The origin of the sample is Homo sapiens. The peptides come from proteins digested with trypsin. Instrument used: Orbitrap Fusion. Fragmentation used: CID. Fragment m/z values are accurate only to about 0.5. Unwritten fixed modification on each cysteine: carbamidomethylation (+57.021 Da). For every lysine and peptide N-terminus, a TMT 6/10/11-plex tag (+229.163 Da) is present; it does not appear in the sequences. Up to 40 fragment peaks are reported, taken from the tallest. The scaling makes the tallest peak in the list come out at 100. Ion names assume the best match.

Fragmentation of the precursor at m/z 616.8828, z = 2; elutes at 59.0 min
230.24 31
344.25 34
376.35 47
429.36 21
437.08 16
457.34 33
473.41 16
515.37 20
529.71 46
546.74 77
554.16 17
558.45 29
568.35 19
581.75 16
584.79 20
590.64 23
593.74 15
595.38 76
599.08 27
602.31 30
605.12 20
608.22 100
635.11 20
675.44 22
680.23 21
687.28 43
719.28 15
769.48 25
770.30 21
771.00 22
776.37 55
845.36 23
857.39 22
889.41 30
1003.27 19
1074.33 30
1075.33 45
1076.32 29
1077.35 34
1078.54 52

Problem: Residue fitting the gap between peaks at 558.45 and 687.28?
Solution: They sit 128.83 apart, and that matches glutamate (E) (residue mass 129.04).

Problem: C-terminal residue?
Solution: K = lysine.

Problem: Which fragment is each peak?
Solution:
y1 376.35
y4 675.44
y5 776.37
y6 889.41
b1 344.25
b2 457.34
b3 558.45
b4 687.28
b6 857.39
a2 429.36
parent-H2O^2 608.22

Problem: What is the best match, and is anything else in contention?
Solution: NLTEGLK - 90%